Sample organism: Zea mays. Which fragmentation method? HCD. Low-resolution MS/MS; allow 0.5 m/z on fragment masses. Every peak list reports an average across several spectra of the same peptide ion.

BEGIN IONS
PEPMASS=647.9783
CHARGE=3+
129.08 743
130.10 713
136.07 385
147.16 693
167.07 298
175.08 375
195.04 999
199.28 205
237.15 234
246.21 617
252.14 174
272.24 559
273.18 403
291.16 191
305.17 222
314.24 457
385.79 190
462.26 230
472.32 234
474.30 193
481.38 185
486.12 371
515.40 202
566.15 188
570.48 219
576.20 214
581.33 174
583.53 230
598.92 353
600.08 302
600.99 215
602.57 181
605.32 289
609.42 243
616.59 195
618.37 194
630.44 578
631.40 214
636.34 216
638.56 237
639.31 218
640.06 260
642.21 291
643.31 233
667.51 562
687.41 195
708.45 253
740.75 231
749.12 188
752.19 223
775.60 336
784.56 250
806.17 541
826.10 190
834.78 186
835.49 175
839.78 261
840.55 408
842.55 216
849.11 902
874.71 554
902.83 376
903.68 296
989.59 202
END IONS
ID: HGHNYVPRDEQFSEVK
Probability: 99%
Calculated mass: 1940.9129 Da | Intensity explained: 46% | Backbone bonds with an ion: 10 of 15
Ions assigned: {"129.08": "y1-H2O", "136.07": "Imm-Y", "147.16": "y1", "167.07": "a2 or b3^2+", "195.04": "b2", "246.21": "y2", "305.17": "b5^2+ or y5^2+", "462.26": "y4", "472.32": "b8-H2O^2+", "481.38": "b8^2+", "581.33": "a5", "583.53": "y14^3+", "609.42": "y5 or b5", "642.21": "precursor-H2O^3+", "667.51": "y11^2+ or b11^2+", "708.45": "b6", "749.12": "y12^2+", "775.60": "b13-H2O^2+", "784.56": "b13^2+", "806.17": "y13^2+", "849.11": "b14^2+", "874.71": "y14^2+", "902.83": "y15^2+"}